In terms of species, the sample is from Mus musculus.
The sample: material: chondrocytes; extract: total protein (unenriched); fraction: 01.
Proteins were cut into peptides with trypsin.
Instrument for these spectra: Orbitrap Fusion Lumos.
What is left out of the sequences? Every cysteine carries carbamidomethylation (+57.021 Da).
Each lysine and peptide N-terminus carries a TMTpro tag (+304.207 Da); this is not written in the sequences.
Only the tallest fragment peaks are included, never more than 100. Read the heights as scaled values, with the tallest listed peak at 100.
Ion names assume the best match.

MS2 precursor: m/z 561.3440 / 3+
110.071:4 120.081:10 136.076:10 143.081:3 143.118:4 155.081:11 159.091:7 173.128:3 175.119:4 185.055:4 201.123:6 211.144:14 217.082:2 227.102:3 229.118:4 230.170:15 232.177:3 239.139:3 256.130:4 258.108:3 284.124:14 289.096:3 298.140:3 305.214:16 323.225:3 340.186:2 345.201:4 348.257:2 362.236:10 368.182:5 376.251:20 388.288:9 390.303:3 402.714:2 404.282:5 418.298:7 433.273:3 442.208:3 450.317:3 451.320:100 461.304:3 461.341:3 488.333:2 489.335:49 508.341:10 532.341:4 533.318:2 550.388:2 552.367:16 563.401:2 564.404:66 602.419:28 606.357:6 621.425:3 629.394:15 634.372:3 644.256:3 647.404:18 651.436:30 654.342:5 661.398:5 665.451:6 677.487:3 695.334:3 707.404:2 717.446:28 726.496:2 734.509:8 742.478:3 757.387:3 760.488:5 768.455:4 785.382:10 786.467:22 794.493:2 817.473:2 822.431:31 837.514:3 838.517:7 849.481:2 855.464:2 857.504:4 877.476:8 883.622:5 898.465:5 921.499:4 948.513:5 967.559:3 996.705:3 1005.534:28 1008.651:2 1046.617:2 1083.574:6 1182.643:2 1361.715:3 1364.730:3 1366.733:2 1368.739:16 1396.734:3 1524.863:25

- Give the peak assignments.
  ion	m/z
y1	451.320
y2	564.404
y3	677.487
y4	734.509
b1	376.251
b2	489.335
b3	602.419
b4	717.446
b5	877.476
b6	948.513
b7	1005.534
a1	348.257
a2	461.341
a5	849.481
int CAG	289.096
tag ion	305.214

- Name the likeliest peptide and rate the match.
  AIIDCAGILK (99%)

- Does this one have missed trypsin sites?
  It has none.

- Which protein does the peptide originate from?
  Nuclear factor of activated T-cells, cytoplasmic 1 (Nfatc1, O88942), residues 530 to 539.

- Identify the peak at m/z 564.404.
  m/z 564.404 corresponds to y2, i.e. the last 2 residues (LK), charge 1+.